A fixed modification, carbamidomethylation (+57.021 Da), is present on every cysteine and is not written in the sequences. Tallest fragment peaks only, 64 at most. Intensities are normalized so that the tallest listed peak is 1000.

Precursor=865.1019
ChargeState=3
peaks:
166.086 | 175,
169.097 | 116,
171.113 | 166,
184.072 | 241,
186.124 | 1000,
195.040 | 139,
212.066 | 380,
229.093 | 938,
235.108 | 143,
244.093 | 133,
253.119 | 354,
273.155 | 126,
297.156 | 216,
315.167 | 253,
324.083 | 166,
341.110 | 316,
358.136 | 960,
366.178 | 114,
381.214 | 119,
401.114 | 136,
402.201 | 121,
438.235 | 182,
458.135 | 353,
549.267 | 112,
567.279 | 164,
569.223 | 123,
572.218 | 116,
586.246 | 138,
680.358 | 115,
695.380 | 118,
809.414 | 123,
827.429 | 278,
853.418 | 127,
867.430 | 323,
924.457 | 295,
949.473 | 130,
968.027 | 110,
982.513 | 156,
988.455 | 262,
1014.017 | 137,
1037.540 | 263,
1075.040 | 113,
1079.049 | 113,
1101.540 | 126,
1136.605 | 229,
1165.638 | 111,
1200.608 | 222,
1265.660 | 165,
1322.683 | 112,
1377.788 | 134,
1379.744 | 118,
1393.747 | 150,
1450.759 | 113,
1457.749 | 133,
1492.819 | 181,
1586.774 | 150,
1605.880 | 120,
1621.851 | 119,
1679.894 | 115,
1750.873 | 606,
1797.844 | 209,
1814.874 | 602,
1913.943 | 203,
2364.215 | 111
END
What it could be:
1. NNELDKLAQEM(+15.99)RQIDVIEGKSF (99%)
Chemical formula: C110H181N31O39S | Theoretical neutral mass: 2592.2854 Da | Mass error: -0.6 ppm | Bond coverage: 12 of 21 | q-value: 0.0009 | From protein: Small ribosomal subunit protein uS15m (mrps-15, Q9NAP9) | Residues: 275-296 | Residues the ladder does not order: L4-D5, K6-L7, A8-Q13, I14-D15
Peak identities:
- 166.086: y1
- 186.124: internal-GK
- 212.066: b2-NH3
- 229.093: b2
- 235.108: y2-H2O
- 244.093: internal-NE
- 253.119: y2
- 273.155: internal-GKS
- 297.156: internal-EGK-H2O
- 315.167: internal-EGK
- 341.110: b3-NH3
- 358.136: b3
- 381.214: y3
- 402.201: internal-EGKS
- 438.235: y4
- 549.267: y5-H2O
- 567.279: y5
- 569.223: b5-NH3
- 586.246: b5
- 680.358: y6
- 809.414: b7-H2O
- 827.429: b7
- 1014.017: b17 2+
- 1586.774: b13
- 1750.873: b15-CH4SO
- 1797.844: b15-NH3
- 1814.874: b15
- 1913.943: b16
- 2364.215: b21-CH4SO

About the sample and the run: Sample organism: Caenorhabditis elegans. The protein sample was treated with chymotrypsin for digestion.